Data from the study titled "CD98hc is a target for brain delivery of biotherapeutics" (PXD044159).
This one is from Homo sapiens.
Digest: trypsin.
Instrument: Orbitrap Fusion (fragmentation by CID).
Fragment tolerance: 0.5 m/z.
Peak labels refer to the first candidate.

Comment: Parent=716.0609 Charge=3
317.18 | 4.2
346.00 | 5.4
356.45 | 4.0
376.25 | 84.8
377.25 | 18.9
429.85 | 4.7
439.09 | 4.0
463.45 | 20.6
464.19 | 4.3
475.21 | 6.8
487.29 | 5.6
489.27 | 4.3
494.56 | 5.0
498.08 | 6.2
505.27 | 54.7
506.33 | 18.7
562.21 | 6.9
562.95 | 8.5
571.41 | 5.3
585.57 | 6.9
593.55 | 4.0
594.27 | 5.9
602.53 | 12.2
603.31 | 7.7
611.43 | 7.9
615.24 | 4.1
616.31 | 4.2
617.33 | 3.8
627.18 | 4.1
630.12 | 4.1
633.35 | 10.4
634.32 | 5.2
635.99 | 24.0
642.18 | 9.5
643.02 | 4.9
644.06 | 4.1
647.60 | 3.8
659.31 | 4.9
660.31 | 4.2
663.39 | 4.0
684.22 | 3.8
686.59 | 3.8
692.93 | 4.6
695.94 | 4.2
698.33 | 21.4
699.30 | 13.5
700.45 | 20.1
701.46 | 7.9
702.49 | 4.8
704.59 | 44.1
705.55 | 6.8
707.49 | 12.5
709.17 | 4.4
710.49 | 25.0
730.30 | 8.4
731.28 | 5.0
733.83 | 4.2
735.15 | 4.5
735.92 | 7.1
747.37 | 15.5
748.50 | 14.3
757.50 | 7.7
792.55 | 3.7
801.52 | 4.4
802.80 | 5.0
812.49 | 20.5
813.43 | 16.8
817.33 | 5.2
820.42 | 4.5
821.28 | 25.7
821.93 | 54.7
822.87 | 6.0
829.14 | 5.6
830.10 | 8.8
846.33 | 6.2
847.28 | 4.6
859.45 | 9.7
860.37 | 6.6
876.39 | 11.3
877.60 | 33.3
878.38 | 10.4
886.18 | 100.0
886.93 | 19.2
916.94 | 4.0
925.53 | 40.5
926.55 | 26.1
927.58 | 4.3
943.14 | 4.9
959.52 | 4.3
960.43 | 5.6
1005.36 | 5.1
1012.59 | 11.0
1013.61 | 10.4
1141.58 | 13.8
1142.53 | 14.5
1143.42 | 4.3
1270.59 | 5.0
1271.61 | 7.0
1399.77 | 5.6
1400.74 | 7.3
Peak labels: 376.25 -> y1, 377.25 -> y1 iso1, 463.45 -> b6^2, 487.29 -> y2-H2O, 505.27 -> y2, 506.33 -> y2 iso1, 611.43 -> y8^2, 616.31 -> y3-NH3, 633.35 -> y3, 634.32 -> y3 iso1, 635.99 -> b9^2, 700.45 -> b10^2, 730.30 -> y4-NH3, 731.28 -> y4-NH3 iso1, 747.37 -> y4, 812.49 -> b5, 821.93 -> b12^2, 859.45 -> y5-NH3, 860.37 -> y5-NH3 iso1, 876.39 -> y5, 886.18 -> b13^2, 925.53 -> b6, 926.55 -> b6 iso1, 1005.36 -> y6, 1012.59 -> b7, 1141.58 -> b8, 1270.59 -> b9, 1399.77 -> b10
ID: (tmt)-LLQDLLSEEENQEK(tmt)
Est. probability: 0.99
Theoretical neutral mass: 2145.1571 Da | Intensity explained: 51% | Cleavages seen: 9 of 13 | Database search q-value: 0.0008 | Protein: Serine/threonine-protein kinase BRSK2 (BRSK2, Q8IWQ3) | Species: Homo sapiens | Precursor neutral mass: 2145.161 Da